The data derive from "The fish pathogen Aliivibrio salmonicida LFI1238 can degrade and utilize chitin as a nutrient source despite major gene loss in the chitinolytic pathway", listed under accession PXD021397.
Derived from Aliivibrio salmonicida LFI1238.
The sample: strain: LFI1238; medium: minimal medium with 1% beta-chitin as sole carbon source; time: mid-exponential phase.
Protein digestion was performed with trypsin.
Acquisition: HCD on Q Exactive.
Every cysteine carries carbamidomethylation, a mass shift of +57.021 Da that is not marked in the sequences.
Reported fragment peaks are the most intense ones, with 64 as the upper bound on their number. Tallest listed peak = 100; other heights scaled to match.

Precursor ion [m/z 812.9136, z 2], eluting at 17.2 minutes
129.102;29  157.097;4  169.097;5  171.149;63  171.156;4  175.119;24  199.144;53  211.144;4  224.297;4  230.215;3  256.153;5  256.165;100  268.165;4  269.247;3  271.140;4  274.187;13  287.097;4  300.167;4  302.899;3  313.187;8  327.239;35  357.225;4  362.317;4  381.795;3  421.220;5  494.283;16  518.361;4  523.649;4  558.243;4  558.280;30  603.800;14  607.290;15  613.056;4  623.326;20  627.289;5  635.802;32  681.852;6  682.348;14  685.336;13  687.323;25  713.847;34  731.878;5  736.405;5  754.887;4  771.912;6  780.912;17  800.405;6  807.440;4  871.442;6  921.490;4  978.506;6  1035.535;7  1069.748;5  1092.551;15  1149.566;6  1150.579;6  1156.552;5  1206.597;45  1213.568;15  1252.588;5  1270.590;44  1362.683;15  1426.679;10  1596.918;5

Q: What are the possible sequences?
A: VVGVGGGGGNAIEHM(+15.99)VR
Posterior probability: 99%

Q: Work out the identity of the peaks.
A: 256.165 = b3, 171.149 = a2, 199.144 = b2, 1206.597 = y13-CH4SO, 1270.590 = y13, 713.847 = y15 2+, 635.802 = y13 2+, 558.280 = y4, 129.102 = internal VG-CO, 687.323 = y5, 175.119 = y1, 623.326 = y5-CH4SO, 780.912 = precursor-CH4SO 2+, 494.283 = y4-CH4SO, 607.290 = y12 2+, 1213.568 = y12, 1362.683 = y15-CH4SO, 1092.551 = y11-CH4SO, 603.800 = y13-CH4SO 2+, 274.187 = y2, 685.336 = y14 2+, 1426.679 = y15, 313.187 = internal VGVG, 1035.535 = y10-CH4SO, 871.442 = y7, 1150.579 = y12-CH4SO isotope, 800.405 = y6, 1149.566 = y12-CH4SO, 978.506 = y9-CH4SO, 1156.552 = y11, 421.220 = y3, 736.405 = y6-CH4SO, 627.289 = y13-NH3 2+, 1252.588 = y13-H2O, 807.440 = y7-CH4SO, 157.097 = internal VG, 271.140 = internal GVGG, 921.490 = y8-CH4SO, 357.225 = y3-CH4SO

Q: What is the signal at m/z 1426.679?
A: The identity of the m/z 1426.679 peak is y15: the last 15 residues (GVGGGGGNAIEHMVR), charge 1+.

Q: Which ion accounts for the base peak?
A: The peak at m/z 256.165 is the ion b3, which here means the first 3 residues (VVG), charge 1+.

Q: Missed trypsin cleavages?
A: None present.

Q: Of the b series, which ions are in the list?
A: b2 and b3.